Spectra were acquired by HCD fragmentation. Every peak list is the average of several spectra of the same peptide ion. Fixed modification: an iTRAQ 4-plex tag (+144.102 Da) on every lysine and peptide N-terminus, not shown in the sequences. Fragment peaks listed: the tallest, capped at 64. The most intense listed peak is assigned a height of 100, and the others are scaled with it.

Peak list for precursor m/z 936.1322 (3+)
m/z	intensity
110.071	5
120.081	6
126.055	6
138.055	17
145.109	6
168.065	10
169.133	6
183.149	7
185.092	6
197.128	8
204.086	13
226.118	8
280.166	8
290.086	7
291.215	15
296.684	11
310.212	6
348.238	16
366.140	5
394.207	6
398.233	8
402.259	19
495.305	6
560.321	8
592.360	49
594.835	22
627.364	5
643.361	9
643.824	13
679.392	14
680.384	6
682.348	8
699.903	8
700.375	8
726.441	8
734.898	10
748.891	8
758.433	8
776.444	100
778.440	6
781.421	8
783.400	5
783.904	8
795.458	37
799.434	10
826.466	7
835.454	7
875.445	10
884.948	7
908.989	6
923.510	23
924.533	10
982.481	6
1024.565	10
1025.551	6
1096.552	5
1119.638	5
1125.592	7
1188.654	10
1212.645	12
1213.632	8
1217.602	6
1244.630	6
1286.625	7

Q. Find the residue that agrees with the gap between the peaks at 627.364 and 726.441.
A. Taking the difference yields 99.077, in agreement with valine (V), residue mass 99.068.

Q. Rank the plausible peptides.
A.
* TRPGAVS[+79.9663]PLNS[+79.9663]PLSTTFPSPFGK (0.99)

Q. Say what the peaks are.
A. y1 291.215, y2 348.238, y3 495.305, y4 592.360, y4^2 296.684, y5 679.392, y6 776.444, y7 923.510, y8 1024.565, y10 1212.645, b2 402.259, b5 627.364, b6 726.441, y6-18 758.433, b7-98 795.458, b7-98^2 398.233, b10-98 1119.638, b10-98^2 560.321, b11-98 1286.625, b11-98^2 643.824, b13-98^2 748.891, internal PS 185.092, internal PGA 226.118, imm(F) 120.081, cleaved tag 145.109, y5 M+1 680.384, y10 M+1 1213.632

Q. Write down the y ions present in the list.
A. y1, y2, y3, y4, y5, y6, y7, y8 and y10.